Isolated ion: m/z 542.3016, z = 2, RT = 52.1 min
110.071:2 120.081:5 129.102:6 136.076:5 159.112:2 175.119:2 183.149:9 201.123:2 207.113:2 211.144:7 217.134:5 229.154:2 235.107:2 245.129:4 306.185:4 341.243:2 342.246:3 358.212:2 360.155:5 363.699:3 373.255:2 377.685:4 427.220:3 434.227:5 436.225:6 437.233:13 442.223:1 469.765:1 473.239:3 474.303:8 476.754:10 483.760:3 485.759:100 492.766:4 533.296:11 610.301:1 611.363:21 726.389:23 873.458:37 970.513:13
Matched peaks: 110.071 imm(H); 120.081 imm(F); 183.149 a2; 211.144 b2; 217.134 int. PF-CO; 245.129 int. PF; 306.185 y5^2+; 358.212 b3; 360.155 int. PFD; 363.699 y6^2+; 427.220 b7^2+; 437.233 y7^2+; 473.239 b4; 474.303 y4; 476.754 b8^2+; 485.759 y8^2+; 533.296 prec-H2O^2+; 610.301 b5; 611.363 y5; 726.389 y6; 873.458 y7; 970.513 y8
Call: LPFDHSRVI - weak; alternatively LPFDHTRVV - weak
The fragments do not clearly separate these candidates.
Measured neutral mass: 1082.589 Da

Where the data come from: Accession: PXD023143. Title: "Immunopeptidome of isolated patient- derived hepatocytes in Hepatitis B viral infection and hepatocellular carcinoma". The sample originates from Homo sapiens. Recorded for this sample: extract: HLA-I bound peptides (immunoprecipitation). Prep note: protease digestion skipped. Peptides were fragmented with HCD and the spectra were recorded on Orbitrap Fusion Lumos.